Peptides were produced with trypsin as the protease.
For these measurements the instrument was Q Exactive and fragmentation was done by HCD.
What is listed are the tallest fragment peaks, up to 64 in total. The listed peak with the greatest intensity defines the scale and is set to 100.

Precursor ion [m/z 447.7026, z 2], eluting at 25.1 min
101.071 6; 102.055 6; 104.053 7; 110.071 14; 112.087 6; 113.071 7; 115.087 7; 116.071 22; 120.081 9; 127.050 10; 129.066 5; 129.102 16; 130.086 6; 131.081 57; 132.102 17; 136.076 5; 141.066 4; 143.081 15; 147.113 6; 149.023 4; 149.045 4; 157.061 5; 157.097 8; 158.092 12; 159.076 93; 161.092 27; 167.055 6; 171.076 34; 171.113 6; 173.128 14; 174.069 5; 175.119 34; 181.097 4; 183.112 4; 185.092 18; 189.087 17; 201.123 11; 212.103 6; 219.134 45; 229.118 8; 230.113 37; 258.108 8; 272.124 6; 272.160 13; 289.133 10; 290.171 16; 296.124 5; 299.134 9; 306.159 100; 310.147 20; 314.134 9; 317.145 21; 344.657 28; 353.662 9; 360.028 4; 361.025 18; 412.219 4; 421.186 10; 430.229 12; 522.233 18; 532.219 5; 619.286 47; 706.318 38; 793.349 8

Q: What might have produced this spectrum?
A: TSSPTDMR
How sure: secure, 99%

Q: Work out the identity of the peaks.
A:
  175.119 y1
  306.159 y2
  421.186 y3
  522.233 y4
  619.286 y5
  310.147 y5^2+
  706.318 y6
  353.662 y6^2+
  793.349 y7
  189.087 b2
  158.092 y1-17
  289.133 y2-17
  344.657 y6-18^2+
  171.076 b2-18
  258.108 b3-18
  161.092 a2
  157.097 SP-28 internal
  185.092 SP internal
  272.124 SSP internal
  296.124 PTD-18 internal
  314.134 PTD internal
  104.053 imm(M)
  112.087 imm(R-17)

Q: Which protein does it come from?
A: T-complex protein 1 subunit beta (bma-cct-2, A0A0K0IYP3), residues 143 to 150.